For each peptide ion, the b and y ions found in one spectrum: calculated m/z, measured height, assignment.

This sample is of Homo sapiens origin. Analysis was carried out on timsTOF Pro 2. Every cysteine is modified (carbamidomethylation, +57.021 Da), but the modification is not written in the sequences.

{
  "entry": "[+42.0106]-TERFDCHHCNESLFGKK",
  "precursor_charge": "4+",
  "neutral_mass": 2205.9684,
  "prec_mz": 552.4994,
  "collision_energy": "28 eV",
  "mass": [275.208, 296.694, 332.229, 479.298, 494.701, 563.230, 592.382, 643.245, 679.414, 691.305, 700.267, 764.788, 808.304, 808.456, 851.335, 864.846, 988.394, 1082.530, 1125.453],
  "y": [18, 18, 58, 100, 27, 84, 73, 34, 40, 38, 16, 23, 36, 21, 14, 34, 44, 22, 17],
  "label": ["y2+", "y5++", "y3+", "y4+", "b7++", "b8++", "y5+", "b9++", "y6+", "b5+", "b10++", "b11++", "b12++", "y7+", "b6+", "b13++", "b7+", "y9+", "b8+"]
}

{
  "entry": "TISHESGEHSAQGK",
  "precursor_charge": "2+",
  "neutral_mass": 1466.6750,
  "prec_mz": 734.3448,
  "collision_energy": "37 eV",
  "mass": [204.134, 302.171, 332.193, 403.230, 439.230, 490.262, 568.273, 627.321, 655.305, 813.385, 841.369, 900.417, 978.428, 1029.460, 1065.460, 1136.497, 1166.518, 1253.551, 1264.555, 1321.577],
  "y": [58, 23, 22, 54, 63, 60, 100, 46, 10, 20, 12, 52, 28, 70, 42, 40, 10, 50, 48, 39],
  "label": ["y2+", "b3+", "y3+", "y4+", "b4+", "y5+", "b5+", "y6+", "b6+", "y8+", "b8+", "y9+", "b9+", "y10+", "b10+", "b11+", "y11+", "y12+", "b12+", "b13+"]
}

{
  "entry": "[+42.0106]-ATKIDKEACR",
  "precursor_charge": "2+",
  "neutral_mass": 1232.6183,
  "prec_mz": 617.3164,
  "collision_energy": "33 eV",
  "mass": [343.198, 406.187, 456.282, 535.229, 571.309, 663.324, 778.351, 828.446, 891.435, 899.483, 1019.530, 1059.514],
  "y": [49, 16, 50, 90, 48, 64, 100, 7, 47, 16, 17, 8],
  "label": ["b3+", "y3+", "b4+", "y4+", "b5+", "y5+", "y6+", "b7+", "y7+", "b8+", "y8+", "b9+"]
}

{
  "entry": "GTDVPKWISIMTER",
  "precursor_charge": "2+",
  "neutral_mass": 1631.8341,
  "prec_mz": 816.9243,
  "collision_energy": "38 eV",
  "mass": [274.103, 373.172, 405.209, 470.225, 536.250, 649.334, 736.366, 784.399, 849.450, 897.483, 984.515, 1035.529, 1163.624, 1228.639, 1260.677, 1359.745],
  "y": [66, 29, 10, 26, 61, 43, 49, 10, 45, 25, 41, 87, 37, 10, 100, 49],
  "label": ["b3+", "b4+", "y3+", "b5+", "y4+", "y5+", "y6+", "b7+", "y7+", "b8+", "b9+", "y8+", "y9+", "b11+", "y10+", "y11+"]
}

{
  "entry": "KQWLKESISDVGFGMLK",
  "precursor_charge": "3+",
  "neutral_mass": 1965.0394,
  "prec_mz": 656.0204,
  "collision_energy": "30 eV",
  "mass": [391.237, 450.751, 507.293, 550.809, 556.324, 595.327, 608.322, 652.349, 657.856, 751.417, 762.411, 853.932, 855.450, 866.444, 900.494, 953.476],
  "y": [36, 37, 42, 36, 79, 18, 73, 34, 100, 72, 31, 39, 18, 78, 36, 87],
  "label": ["y3+", "b7++", "b8++", "b9++", "b4+", "y5+", "b10++", "y6+", "b11++", "y7+", "y14++", "b15++", "y15++", "y8+", "b7+", "y9+"]
}

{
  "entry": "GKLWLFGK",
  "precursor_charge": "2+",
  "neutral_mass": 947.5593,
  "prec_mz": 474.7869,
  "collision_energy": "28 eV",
  "mass": [204.134, 299.208, 351.203, 464.287, 485.287, 598.371, 650.366, 763.450],
  "y": [60, 54, 100, 37, 39, 21, 75, 47],
  "label": ["y2+", "b3+", "y3+", "y4+", "b4+", "b5+", "y5+", "y6+"]
}

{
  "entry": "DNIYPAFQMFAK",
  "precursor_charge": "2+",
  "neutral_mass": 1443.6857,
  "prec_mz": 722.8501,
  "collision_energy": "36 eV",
  "mass": [230.077, 343.161, 624.317, 771.386, 842.423, 939.476, 1102.539],
  "y": [30, 100, 42, 9, 51, 84, 34],
  "label": ["b2+", "b3+", "y5+", "y6+", "y7+", "y8+", "y9+"]
}